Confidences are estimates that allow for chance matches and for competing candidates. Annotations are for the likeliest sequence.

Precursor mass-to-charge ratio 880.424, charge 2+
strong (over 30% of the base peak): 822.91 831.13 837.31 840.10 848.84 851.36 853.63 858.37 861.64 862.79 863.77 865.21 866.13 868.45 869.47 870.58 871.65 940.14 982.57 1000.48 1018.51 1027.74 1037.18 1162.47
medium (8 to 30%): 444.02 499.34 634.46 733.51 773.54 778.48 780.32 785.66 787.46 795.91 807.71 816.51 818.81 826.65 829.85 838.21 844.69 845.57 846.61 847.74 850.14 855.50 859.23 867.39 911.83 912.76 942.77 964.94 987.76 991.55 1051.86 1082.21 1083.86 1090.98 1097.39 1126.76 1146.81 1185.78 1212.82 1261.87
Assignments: 499.34 y4, 634.46 b5, 733.51 b6, 778.48 y13(2+), 855.50 y7, 912.76 y8, 1018.51 b9, 1027.74 y9, 1126.76 y10, 1146.81 b10
Possible sequences:
1. FGHYEVDGLQDPLNR, secure, 99%
Modifications: none
Calculated monoisotopic mass: 1758.8325 Da
Explained intensity: 12%
Backbone bonds with an ion: 8 of 14
Order taken from the database: F1-G2, H3-E5, P12-R15

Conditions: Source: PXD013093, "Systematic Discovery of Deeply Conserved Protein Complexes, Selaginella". Species of origin: Selaginella moellendorffii. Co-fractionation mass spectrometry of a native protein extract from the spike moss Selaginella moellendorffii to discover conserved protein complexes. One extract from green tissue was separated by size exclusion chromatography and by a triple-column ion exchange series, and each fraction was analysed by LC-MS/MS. Sample conditions: run type: fraction series; material: green tissue; extract: native protein extract, size exclusion chromatography; fraction: SEC fraction 06. Digested with trypsin. Mass spectrometer used: Orbitrap Fusion Lumos. Fragment masses are of low resolution, good to about 0.5 m/z.